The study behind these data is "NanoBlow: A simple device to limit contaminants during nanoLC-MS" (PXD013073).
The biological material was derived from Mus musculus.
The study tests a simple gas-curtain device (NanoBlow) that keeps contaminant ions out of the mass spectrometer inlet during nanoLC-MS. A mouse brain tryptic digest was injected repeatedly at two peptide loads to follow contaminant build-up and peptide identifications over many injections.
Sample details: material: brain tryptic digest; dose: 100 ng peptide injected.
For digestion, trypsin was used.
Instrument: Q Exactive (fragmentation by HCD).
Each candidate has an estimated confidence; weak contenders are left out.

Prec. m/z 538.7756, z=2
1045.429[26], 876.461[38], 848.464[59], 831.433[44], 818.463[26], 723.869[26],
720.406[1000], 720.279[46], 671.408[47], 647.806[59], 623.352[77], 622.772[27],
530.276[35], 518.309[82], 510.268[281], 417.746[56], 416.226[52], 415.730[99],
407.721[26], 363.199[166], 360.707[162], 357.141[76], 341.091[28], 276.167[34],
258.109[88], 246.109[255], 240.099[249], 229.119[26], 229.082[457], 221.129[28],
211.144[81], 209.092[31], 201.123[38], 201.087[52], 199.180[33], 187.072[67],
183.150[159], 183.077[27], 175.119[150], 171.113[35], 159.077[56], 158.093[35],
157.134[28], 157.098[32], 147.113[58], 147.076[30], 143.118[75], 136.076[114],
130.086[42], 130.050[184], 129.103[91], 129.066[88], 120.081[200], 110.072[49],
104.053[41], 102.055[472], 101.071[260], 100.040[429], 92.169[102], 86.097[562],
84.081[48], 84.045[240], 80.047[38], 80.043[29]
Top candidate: (+42.01)-GEQPIFSTR
Conf.: 99%
Could also be: none in contention
Modified residues: acetylation on the N-terminus | Chemical formula: C47H73N13O16 | Measured neutral mass: 1075.537 Da | Order not shown by the fragments: none
Assignments: 84.045 is immonium E-H2O, 86.097 is immonium L/I, 100.040 is b1, 101.071 is immonium Q, 102.055 is immonium E, 120.081 is immonium F, 158.093 is y1-NH3, 175.119 is y1, 183.150 is int PI-CO, 201.087 is a2, 211.144 is int PI, 229.082 is b2, 240.099 is int EQ-H2O, 258.109 is int EQ, 276.167 is y2, 357.141 is b3, 360.707 is y6 2+, 363.199 is y3, 415.730 is y7-H2O 2+, 416.226 is y7-NH3 2+, 510.268 is y4, 623.352 is y5, 720.406 is y6, 831.433 is y7-NH3, 848.464 is y7